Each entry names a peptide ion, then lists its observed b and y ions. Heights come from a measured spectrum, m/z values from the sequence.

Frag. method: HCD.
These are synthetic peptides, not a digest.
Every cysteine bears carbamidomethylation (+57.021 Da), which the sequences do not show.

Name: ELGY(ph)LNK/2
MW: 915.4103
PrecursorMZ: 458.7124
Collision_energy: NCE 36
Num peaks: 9
147.113 47 y1
261.156 86 y2
337.649 4 y5++
374.240 47 y3
394.191 4 y6++
617.269 18 y4
656.269 2 b5
674.291 100 y5
787.375 4 y6

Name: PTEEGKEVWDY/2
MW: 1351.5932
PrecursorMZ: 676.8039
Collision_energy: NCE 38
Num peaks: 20
182.081 96 y1
199.108 100 b2
297.108 53 y2
328.150 48 b3
386.180 10 b7++
435.714 6 b8++
457.193 50 b4
483.187 11 y3
513.232 7 y8++
514.214 22 b5
586.267 8 b10++
642.309 49 b6
771.352 55 b7
839.393 7 y6
870.420 40 b8
896.415 15 y7
1025.457 8 y8
1056.500 7 b9
1154.500 5 y9
1255.548 8 y10

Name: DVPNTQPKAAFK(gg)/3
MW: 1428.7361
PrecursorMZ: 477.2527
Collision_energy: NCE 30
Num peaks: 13
215.103 57 b2
261.156 70 y1
408.224 44 y2
479.261 16 y3
502.780 22 y8++
550.298 11 y4
559.801 8 y9++
608.328 81 y10++
678.393 6 y5
775.446 100 y6
903.505 6 y7
1004.552 32 y8
1118.595 13 y9

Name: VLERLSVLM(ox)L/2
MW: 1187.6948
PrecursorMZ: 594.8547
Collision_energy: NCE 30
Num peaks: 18
132.102 22 y1
213.160 14 b2
279.137 67 y2
349.713 2 b6++
392.221 17 y3
399.248 8 b7++
455.790 9 b8++
498.303 8 b4
529.307 6 b9++
578.322 1 y5
611.388 5 b5
698.420 21 b6
797.488 72 b7
847.507 3 y7
910.572 100 b8
976.550 13 y8
1057.607 15 b9
1089.634 3 y9

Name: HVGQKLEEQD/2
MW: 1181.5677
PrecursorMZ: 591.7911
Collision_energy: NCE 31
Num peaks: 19
134.045 2 y1
237.135 100 b2
262.103 22 y2
294.156 5 b3
391.146 5 y3
396.722 9 b7++
422.215 14 b4
461.243 11 b8++
520.189 3 y4
525.272 25 b9++
550.310 8 b5
633.273 4 y5
663.394 6 b6
761.368 10 y6
792.436 20 b7
889.426 3 y7
921.479 24 b8
946.448 91 y8
1045.516 24 y9

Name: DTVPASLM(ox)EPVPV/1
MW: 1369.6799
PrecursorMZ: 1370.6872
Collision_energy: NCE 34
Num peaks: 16
215.139 100 y2
217.082 3 b2
314.207 4 y3
316.150 6 b3
411.260 16 y4
413.203 10 b4
484.240 12 b5
540.303 6 y5
571.272 7 b6
684.356 10 b7
687.338 4 y6
831.392 10 b8
960.434 10 b9
1055.544 13 y10
1057.487 3 b10
1156.555 3 b11

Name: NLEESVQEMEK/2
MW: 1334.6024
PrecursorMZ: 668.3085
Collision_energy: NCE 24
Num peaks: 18
147.113 5 y1
228.134 55 b2
276.155 4 y2
357.177 22 b3
407.196 6 y3
486.219 10 b4
536.238 10 y4
554.745 3 y9++
573.251 4 b5
611.287 8 y10++
664.297 22 y5
763.365 13 y6
800.378 1 b7
850.398 38 y7
929.421 1 b8
979.440 63 y8
1108.483 100 y9
1189.504 1 b10